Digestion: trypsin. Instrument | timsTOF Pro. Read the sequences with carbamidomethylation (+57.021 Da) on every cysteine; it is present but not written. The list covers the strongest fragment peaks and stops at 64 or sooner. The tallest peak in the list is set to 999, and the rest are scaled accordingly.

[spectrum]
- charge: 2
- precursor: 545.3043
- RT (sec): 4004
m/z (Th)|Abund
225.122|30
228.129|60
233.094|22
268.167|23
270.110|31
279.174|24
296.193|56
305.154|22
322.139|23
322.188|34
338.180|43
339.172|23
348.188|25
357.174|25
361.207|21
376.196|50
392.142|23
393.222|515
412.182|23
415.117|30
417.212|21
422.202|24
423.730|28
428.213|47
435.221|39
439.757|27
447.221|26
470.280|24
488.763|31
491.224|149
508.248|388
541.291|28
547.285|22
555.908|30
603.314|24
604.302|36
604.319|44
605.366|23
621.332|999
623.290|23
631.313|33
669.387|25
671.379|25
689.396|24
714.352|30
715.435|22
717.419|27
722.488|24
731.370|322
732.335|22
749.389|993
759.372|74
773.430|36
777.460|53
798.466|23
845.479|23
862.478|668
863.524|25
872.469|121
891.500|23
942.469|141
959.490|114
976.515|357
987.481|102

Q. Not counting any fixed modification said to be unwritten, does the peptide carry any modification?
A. Negative.

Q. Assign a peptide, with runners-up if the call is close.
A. LNLQLDAFR
Reliability: near certain, 99%

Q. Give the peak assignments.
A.
322.188  y2
393.222  y3
508.248  y4
621.332  y5
749.389  y6
862.478  y7
976.515  y8
488.763  y8²⁺
376.196  y3-NH3
491.224  y4-NH3
604.302  y5-NH3
959.490  y8-NH3
357.174  int QLD
428.213  int QLDA
447.221  int LDAF

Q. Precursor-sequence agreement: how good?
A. Referenced to the computed m/z of 545.3062, the error is -3.5 ppm.

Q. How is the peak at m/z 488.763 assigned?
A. The ion y8²⁺ accounts for m/z 488.763: the last 8 residues (NLQLDAFR), charge 2+.

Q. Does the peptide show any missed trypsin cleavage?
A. None present.

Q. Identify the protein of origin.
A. Zona pellucida glycoprotein 3b (zp3b, A0A8C1PK79, Cyprinus carpio), residues 371 to 379.